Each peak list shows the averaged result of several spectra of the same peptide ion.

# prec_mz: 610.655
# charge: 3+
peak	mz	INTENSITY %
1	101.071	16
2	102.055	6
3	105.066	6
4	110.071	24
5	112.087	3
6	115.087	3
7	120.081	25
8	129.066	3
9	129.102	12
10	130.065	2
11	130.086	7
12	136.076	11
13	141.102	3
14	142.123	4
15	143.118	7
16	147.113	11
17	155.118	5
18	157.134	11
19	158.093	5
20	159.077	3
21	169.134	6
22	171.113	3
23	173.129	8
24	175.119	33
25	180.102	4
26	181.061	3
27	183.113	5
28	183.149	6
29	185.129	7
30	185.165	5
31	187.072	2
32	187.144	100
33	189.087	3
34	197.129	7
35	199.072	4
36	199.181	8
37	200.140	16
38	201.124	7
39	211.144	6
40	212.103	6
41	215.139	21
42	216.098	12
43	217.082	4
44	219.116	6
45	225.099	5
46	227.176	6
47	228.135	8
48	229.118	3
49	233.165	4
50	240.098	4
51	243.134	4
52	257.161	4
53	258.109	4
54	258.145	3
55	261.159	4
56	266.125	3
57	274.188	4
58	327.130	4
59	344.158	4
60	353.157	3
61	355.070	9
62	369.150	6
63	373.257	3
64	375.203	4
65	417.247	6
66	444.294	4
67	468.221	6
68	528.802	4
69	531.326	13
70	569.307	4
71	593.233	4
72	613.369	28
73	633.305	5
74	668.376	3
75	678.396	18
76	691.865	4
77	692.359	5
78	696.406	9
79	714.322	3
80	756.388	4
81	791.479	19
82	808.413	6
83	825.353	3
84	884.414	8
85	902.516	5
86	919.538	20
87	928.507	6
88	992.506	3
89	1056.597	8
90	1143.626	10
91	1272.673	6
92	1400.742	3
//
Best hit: TLSQQESHQLFSAVVR
P(correct): 99%
Other candidates: none
Share of listed intensity explained: 62%; Source protein: Bifunctional protein TrpGD (trpGD, P00904); Residues: 212-227
Assignments: [(101.071, "Q immonium"), (102.055, "E immonium"), (110.071, "H immonium"), (112.087, "R-NH3 immonium"), (120.081, "F immonium"), (143.118, "int AV-CO"), (158.093, "y1-NH3"), (159.077, "int SA"), (171.113, "int AV"), (173.129, "int LS-CO"), (175.119, "y1"), (183.113, "int LS-H2O"), (187.144, "a2"), (189.087, "int ES-CO"), (197.129, "b2-H2O"), (199.072, "int ES-H2O"), (201.124, "int LS"), (215.139, "b2"), (216.098, "int SQ"), (217.082, "int ES"), (225.099, "int SH"), (233.165, "int LF-CO"), (240.098, "int QE-H2O"), (257.161, "y2-NH3"), (258.109, "int QE"), (258.145, "int SAV"), (261.159, "int LF"), (266.125, "int HQ"), (274.188, "y2"), (344.158, "int SQQ"), (353.157, "int SHQ"), (373.257, "y3"), (444.294, "y4"), (528.802, "y9++"), (531.326, "y5"), (678.396, "y6"), (691.865, "y12-H2O++"), (692.359, "y12-NH3++"), (756.388, "y13-NH3++"), (791.479, "y7"), (808.413, "y14++"), (902.516, "y8-NH3"), (919.538, "y8"), (1056.597, "y9"), (1143.626, "y10"), (1272.673, "y11"), (1400.742, "y12")]

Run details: The material is from Escherichia coli. Fragmentation = HCD.